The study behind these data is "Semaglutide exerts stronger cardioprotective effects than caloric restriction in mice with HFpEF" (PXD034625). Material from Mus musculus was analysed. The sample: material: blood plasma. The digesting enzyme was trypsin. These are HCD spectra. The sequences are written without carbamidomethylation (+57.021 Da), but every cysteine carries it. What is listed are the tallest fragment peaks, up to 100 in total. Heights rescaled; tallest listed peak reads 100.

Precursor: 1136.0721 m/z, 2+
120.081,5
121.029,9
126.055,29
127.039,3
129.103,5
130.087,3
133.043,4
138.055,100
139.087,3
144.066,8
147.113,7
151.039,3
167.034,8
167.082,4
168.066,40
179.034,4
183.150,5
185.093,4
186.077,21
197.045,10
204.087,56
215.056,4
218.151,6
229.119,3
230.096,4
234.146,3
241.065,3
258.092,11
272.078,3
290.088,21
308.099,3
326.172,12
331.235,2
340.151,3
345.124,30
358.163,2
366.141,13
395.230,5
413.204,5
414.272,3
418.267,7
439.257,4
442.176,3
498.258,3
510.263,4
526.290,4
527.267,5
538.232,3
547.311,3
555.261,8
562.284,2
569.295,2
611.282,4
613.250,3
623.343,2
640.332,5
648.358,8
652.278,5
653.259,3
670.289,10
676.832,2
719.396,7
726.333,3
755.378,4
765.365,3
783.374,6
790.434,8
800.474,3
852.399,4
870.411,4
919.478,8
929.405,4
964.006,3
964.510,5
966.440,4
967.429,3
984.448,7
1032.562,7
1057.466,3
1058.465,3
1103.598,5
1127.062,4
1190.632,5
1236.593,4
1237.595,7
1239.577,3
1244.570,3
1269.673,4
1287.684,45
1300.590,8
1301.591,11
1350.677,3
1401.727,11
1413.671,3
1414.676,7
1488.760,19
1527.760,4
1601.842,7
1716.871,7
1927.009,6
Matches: {"CPSPIDLSNPSALEAATESLAK": "fairly confident"}
Mods: only the fixed ones; Elemental formula: C96H159N25O36S; Precursor error: +8.6 ppm; Intensity explained: 44%; Organism: Mus musculus; Order not fixed by the main ion series: C1-P2
Labelled peaks:
129.10 → y(1)-H2O
130.09 → y(1)-NH3
133.04 → a(1)
147.11 → y(1)
218.15 → y(2)
230.10 → a(2)
258.09 → b(2)
326.17 → internal PID
331.24 → y(3)
345.12 → b(3)
395.23 → internal PSPI
413.20 → internal SPID
418.27 → y(4)
439.26 → internal PIDL
442.18 → b(4)
498.26 → internal PSALE
526.29 → internal PIDLS
527.27 → a(5)
547.31 → y(5)
555.26 → b(5)
569.30 → internal PSALEA
623.34 → internal PSPIDL
640.33 → internal PIDLSN
648.36 → y(6)
652.28 → b(6)-H2O
670.29 → b(6)
719.40 → y(7)
755.38 → a(7)
765.37 → b(7)-H2O
783.37 → b(7)
790.43 → y(8)
852.40 → b(8)-H2O
870.41 → b(8)
919.48 → y(9)
964.01 → y(19)^2
964.51 → y(19)^2 M+1
966.44 → b(9)-H2O
967.43 → b(9)-NH3
984.45 → b(9)
1032.56 → y(10)
1103.60 → y(11)
1127.06 → prec-H2O^2
1190.63 → y(12)
1239.58 → b(12)
1269.67 → y(13)-H2O
1287.68 → y(13)
1401.73 → y(14)
1488.76 → y(15)
1601.84 → y(16)
1716.87 → y(17)
1927.01 → y(19)